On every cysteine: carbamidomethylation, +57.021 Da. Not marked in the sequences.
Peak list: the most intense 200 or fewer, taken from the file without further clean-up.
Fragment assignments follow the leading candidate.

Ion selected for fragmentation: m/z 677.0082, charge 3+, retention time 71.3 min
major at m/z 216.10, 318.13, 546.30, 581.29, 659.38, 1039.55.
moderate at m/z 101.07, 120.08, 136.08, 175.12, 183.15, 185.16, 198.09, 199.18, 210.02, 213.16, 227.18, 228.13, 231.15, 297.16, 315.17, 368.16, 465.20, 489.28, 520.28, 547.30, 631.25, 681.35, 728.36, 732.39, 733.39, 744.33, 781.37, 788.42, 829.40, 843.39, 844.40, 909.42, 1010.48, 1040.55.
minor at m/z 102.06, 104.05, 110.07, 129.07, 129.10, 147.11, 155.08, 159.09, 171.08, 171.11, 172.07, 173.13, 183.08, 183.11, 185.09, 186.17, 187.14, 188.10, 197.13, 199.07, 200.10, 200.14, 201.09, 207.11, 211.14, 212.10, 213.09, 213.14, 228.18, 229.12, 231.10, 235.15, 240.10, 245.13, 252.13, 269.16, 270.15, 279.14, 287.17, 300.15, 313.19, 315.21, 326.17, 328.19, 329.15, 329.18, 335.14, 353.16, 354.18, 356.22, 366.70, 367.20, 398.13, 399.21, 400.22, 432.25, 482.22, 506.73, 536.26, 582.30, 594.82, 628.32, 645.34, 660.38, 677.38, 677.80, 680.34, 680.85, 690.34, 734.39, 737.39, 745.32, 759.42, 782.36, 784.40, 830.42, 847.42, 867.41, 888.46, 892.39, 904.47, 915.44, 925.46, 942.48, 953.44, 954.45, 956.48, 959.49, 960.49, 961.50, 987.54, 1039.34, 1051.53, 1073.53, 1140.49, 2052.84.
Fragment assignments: 101.07 = immonium Q | 102.06 = immonium E | 110.07 = immonium H | 136.08 = immonium Y | 172.07 = internal GGG | 175.12 = y1 | 188.10 = a2 | 198.09 = b2-H2O | 199.07 = b2-NH3 | 216.10 = b2 | 228.13 = internal IGG | 300.15 = internal EIG | 328.19 = internal DLV | 335.14 = b3-H2O | 353.16 = b3 | 432.25 = y4 | 489.28 = y5 | 546.30 = y6 | 547.30 = y6 M+1 | 631.25 = b5 | 659.38 = y7 | 660.38 = y7 M+1 | 744.33 = b6 | 788.42 = y8 | 830.42 = y16-NH3++ | 843.39 = b7 | 844.40 = b7 M+1 | 956.48 = b8 | 959.49 = y10 | 1073.53 = y11
Top hit: SQHYDLVLNGNEIGGGSIR - 99%
Modified residues: none; Molecular formula: C86H137N27O30; Theoretical neutral mass: 2028.0025 Da; Precursor mass error: +0.1 ppm; Share of listed intensity explained: 33%; Source protein: Aspartate--tRNA ligase, mitochondrial (DARS2, Q6PI48); Residues: 524-542; Taxon: Homo sapiens; Measured neutral mass: 2028.003 Da
Another precursor seems to contribute: NTVPITFPSSYK, 2+, precursor 677.36. Ions: 147.11 = y1 | 315.17 = b3 | 581.29 = y5 | 728.36 = y6 | 829.40 = y7 | 1039.55 = y9

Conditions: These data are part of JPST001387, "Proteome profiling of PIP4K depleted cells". The sample was obtained from Homo sapiens. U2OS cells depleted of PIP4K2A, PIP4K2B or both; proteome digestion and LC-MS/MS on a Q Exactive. The sample: strain: U2OS; material: cells. Protein cleavage by trypsin. The instrument used was Q Exactive.